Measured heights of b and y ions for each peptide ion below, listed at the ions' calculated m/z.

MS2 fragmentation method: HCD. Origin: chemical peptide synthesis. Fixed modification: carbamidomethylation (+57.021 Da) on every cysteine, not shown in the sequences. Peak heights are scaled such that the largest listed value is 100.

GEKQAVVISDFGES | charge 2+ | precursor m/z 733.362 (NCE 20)
[
* 106.050: 1% <y1>
* 187.071: 12% <b2>
* 235.092: 9% <y2>
* 292.114: 10% <y3>
* 315.166: 4% <b3>
* 413.245: 2% <b8^2>
* 439.182: 22% <y4>
* 443.225: 5% <b4>
* 514.262: 17% <b5>
* 554.209: 9% <y5>
* 587.809: 5% <b11^2>
* 613.330: 80% <b6>
* 616.320: 4% <b12^2>
* 640.330: 2% <y12^2>
* 641.241: 76% <y6>
* 680.841: 28% <b13^2>
* 712.399: 82% <b7>
* 754.325: 70% <y7>
* 825.483: 100% <b8>
* 853.394: 59% <y8>
* 912.515: 11% <b9>
* 952.462: 8% <y9>
* 1023.499: 3% <y10>
* 1027.542: 18% <b10>
* 1151.558: 4% <y11>
* 1174.610: 17% <b11>
* 1231.632: 12% <b12>
* 1279.653: 2% <y12>
* 1360.674: 1% <b13>
]

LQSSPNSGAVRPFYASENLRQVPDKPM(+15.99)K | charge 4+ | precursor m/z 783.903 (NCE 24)
[
* 242.150: 50% <b2>
* 294.148: 1% <y2>
* 329.182: 8% <b3>
* 391.201: 2% <y3>
* 416.214: 4% <b4>
* 519.296: 6% <y4>
* 549.289: 1% <b11^2>
* 671.369: 1% <y11^2>
* 725.703: 2% <b20^3>
* 731.376: 2% <y6>
* 731.381: 2% <y18^3>
* 764.404: 2% <y19^3>
* 779.406: 22% <y13^2>
* 807.090: 2% <y21^3>
* 836.101: 1% <y22^3>
* 872.105: 1% <b24^3>
* 874.115: 1% <y23^3>
* 896.457: 1% <y15^2>
* 906.466: 32% <y24^3>
* 914.803: 1% <b25^3>
* 935.476: 16% <y25^3>
* 958.503: 4% <y8>
* 964.487: 100% <y26^3>
* 1007.173: 2% <y27^3>
* 1018.517: 1% <y17^2>
* 1088.051: 2% <b20^2>
]

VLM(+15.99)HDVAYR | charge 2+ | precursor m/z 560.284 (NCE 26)
[
* 175.119: 7% <y1>
* 213.160: 14% <b2>
* 360.195: 9% <b3>
* 380.690: 12% <y6^2>
* 409.219: 7% <y3>
* 454.208: 100% <y7^2>
* 497.254: 7% <b4>
* 508.288: 17% <y4>
* 510.750: 36% <y8^2>
* 612.281: 6% <b5>
* 623.315: 20% <y5>
* 711.349: 3% <b6>
* 760.374: 41% <y6>
* 782.387: 4% <b7>
* 907.409: 30% <y7>
]

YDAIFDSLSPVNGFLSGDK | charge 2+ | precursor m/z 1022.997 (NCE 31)
[
* 147.113: 2% <y1>
* 262.140: 1% <y2>
* 279.098: 42% <b2>
* 319.161: 8% <y3>
* 350.135: 100% <b3>
* 406.193: 19% <y4>
* 463.219: 16% <b4>
* 517.269: 1% <y10^2>
* 519.277: 16% <y5>
* 610.287: 4% <b5>
* 666.346: 4% <y6>
* 723.367: 17% <y7>
* 725.314: 4% <b6>
* 812.346: 5% <b7>
* 837.410: 20% <y8>
* 925.430: 2% <b8>
* 936.479: 3% <y9>
* 1012.462: 3% <b9>
* 1033.531: 82% <y10>
* 1120.563: 68% <y11>
* 1233.647: 15% <y12>
* 1320.679: 19% <y13>
* 1435.706: 18% <y14>
* 1582.775: 17% <y15>
]

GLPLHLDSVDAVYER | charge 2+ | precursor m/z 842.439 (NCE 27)
[
* 175.119: 4% <y1>
* 268.166: 6% <b3>
* 467.225: 3% <y3>
* 518.309: 9% <b5>
* 631.393: 8% <b6>
* 637.330: 6% <y5>
* 652.318: 40% <y11^2>
* 752.357: 3% <y6>
* 757.386: 100% <y13^2>
* 851.426: 2% <y7>
* 938.458: 11% <y8>
* 1047.547: 4% <b10>
* 1053.485: 20% <y9>
* 1118.584: 2% <b11>
* 1166.569: 26% <y10>
* 1303.628: 15% <y11>
]

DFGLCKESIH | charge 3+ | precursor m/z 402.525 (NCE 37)
[
* 156.077: 100% <y1>
* 263.103: 2% <b2>
* 269.161: 6% <y2>
* 307.169: 2% <y5^2>
* 320.124: 1% <b3>
* 356.193: 7% <y3>
* 387.184: 7% <y6^2>
* 472.237: 3% <y8^2>
* 485.235: 9% <y4>
* 613.330: 7% <y5>
* 773.361: 6% <y6>
]